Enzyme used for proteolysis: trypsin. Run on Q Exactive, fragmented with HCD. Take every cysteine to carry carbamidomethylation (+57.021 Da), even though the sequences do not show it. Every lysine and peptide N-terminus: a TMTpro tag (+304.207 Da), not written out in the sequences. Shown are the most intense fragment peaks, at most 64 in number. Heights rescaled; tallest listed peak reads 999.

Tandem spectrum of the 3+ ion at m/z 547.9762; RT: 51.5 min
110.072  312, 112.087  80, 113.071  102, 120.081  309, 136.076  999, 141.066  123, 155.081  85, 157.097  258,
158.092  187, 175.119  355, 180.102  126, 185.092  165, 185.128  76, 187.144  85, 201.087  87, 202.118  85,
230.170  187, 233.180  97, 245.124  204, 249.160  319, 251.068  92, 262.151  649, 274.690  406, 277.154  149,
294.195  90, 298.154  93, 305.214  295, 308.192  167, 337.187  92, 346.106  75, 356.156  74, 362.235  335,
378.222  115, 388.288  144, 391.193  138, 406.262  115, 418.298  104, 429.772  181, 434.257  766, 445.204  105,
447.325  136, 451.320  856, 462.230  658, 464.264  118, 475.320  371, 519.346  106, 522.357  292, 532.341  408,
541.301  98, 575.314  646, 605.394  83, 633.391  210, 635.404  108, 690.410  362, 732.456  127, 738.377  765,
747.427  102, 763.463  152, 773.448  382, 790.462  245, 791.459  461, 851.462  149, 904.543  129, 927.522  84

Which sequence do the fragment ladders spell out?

Since the precursor at m/z 547.9762 has charge 3+, its neutral mass is 1640.907 Da.

y series, read from the C-terminus, starting from water plus a proton (19.018):
y1 175.119: +156.101 = R
y2 262.151: +87.032 = S
y3 391.193: +129.042 = E
y4 462.230: +71.037 = A
y5 575.314: +113.084 = L/I
y6 738.377: +163.063 = Y
y7 851.462: +113.085 = L/I
Final y -> MH+: 790.45 = a gap of unknown composition

b series, N-terminal residue first, counted from a proton (1.007):
b1 362.235: +361.228 = G with the terminal +304.21
b2 475.320: +113.085 = L/I
b3 532.341: +57.021 = G
b4 633.391: +101.050 = T
b5 690.410: +57.019 = G
b6 791.459: +101.049 = T
b7 904.543: +113.084 = L/I

Match: GLGTGTLYIAESR, calculated mass 1640.906 Da. Note that the steps do not separate L from I.

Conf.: very strong, 99%
Fragment assignments: y1 175.12; y2 262.15; y3 391.19; y4 462.23; y5 575.31; y6 738.38; y7 851.46; b1 362.24; b2 475.32; b3 532.34; b4 633.39; b5 690.41; b6 791.46; b7 904.54; y1-NH3 158.09; y2-NH3 245.12; y4-NH3 445.20; b6-H2O 773.45; a2 447.33; a4 605.39; a6 763.46; int IA 185.13; int AE 201.09; int LY-CO 249.16; int LY 277.15; imm. R-NH3 112.09; imm. Y 136.08; cleaved tag 305.21